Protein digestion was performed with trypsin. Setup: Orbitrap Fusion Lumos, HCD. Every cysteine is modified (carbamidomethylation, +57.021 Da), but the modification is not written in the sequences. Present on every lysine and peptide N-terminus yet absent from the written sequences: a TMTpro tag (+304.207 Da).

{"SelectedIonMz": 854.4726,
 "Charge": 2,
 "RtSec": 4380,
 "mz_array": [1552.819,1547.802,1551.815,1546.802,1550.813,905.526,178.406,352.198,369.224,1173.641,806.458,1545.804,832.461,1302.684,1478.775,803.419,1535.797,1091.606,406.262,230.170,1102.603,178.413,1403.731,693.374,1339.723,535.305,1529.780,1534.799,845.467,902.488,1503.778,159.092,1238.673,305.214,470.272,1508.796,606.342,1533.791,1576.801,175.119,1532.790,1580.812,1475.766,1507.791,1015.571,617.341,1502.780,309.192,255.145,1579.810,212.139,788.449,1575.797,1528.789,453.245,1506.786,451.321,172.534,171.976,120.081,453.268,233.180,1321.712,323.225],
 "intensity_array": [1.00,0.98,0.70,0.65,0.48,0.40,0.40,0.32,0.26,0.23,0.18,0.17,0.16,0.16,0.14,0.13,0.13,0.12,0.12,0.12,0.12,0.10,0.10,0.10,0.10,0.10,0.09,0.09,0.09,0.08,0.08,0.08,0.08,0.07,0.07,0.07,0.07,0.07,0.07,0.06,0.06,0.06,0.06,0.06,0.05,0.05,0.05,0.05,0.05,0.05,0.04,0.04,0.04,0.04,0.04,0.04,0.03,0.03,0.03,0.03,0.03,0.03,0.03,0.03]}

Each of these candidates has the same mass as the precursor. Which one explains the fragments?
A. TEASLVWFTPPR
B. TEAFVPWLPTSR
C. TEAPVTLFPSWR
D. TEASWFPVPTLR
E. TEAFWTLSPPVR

TEASLVWFTPPR, labeled A. The number of matched b and y ions is 19 for A, 7 for B, 7 for C, 9 for D and 7 for E.

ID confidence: 0.99
Explained peaks: 905.526 -> b6; 352.198 -> y3-NH3; 369.224 -> y3; 1173.641 -> y10; 806.458 -> b5; 1302.684 -> y11; 803.419 -> y6; 1091.606 -> b7; 406.262 -> b1; 1102.603 -> y9; 693.374 -> b4; 1339.723 -> b9; 535.305 -> b2; 845.467 -> prec-H2O 2+; 902.488 -> y7; 159.092 -> W immonium; 1238.673 -> b8; 305.214 -> cleaved tag; 470.272 -> y4; 606.342 -> b3; 175.119 -> y1; 1015.571 -> y8; 617.341 -> y5; 255.145 -> y2-NH3; 788.449 -> b5-H2O; 453.245 -> y4-NH3; 120.081 -> F immonium; 1321.712 -> b9-H2O